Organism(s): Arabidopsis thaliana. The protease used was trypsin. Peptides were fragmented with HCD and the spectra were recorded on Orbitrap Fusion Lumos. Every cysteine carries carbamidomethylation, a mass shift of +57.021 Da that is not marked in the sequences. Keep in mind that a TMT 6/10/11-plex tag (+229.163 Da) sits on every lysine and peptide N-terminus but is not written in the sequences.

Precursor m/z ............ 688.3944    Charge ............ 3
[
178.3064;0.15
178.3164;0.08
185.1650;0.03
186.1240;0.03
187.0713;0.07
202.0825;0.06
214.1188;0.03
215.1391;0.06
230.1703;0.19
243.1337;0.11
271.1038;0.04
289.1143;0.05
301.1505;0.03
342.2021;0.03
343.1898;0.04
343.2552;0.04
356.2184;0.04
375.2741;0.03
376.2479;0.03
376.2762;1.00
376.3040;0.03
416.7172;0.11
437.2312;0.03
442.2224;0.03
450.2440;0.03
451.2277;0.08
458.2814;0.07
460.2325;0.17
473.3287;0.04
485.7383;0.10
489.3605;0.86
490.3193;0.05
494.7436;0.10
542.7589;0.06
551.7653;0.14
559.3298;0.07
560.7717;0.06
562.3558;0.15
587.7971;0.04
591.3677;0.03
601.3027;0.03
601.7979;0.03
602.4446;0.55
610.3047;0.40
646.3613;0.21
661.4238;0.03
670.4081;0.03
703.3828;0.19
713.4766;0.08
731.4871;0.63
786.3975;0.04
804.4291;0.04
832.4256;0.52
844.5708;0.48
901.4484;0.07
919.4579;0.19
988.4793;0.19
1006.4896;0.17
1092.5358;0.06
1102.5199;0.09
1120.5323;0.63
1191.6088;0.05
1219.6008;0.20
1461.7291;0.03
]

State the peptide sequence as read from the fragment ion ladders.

Given a precursor m/z of 688.3944 and a charge of 3+, the neutral mass equals 2062.161 Da.

y series, read from the C-terminus, beginning at water plus a proton (19.018):
y1 376.2762: +357.2584 = K(+229.16)
y2 489.3605: +113.0843 = L/I
y3 602.4446: +113.0841 = L/I
y4 731.4871: +129.0425 = E
y5 844.5708: +113.0837 = L/I
Subtract the last y ion from the whole peptide (MH+): 1218.60 = an unassigned stretch

b ladder from the N-terminus, baseline proton = 1.007:
b1 343.2552: +342.2479 = L/I with the terminal +229.16
b2 458.2814: +115.0262 = D
b3 559.3298: +101.0484 = T
b4 646.3613: +87.0315 = S
b5 703.3828: +57.0215 = G
b6 832.4256: +129.0428 = E
b7 919.4579: +87.0323 = S
b8 1006.4896: +87.0317 = S
b9 1120.5323: +114.0427 = N
b10 1219.6008: +99.0685 = V
b12 1461.7291: +242.1283 = maybe E + L/I; order not shown
What remains between the final b ion and the whole peptide (MH+, less water)? 583.43 = an unassigned stretch

Match: LDTSGESSNVLELIK, calculated mass 2062.156 Da. Caveat: nothing in these steps tells L from I.

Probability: 99%
Ion assignments:
int NV-CO 186.1240
int GE 187.0713
int SN 202.0825
int NV 214.1188
int LE-CO 215.1391
tag ion 230.1703
int LE 243.1337
int SSN-H2O 271.1038
int SSN 289.1143
int SNV 301.1505
int VLE 342.2021
b1 343.2552
int LEL 356.2184
y1 376.2762
b2 458.2814
y2 489.3605
b3 559.3298
y3 602.4446
b4 646.3613
b5 703.3828
y4-H2O 713.4766
y4 731.4871
a6 804.4291
b6 832.4256
y5 844.5708
b7-H2O 901.4484
b7 919.4579
b8-H2O 988.4793
b8 1006.4896
a9 1092.5358
b9-H2O 1102.5199
b9 1120.5323
a10 1191.6088
b10 1219.6008
b12 1461.7291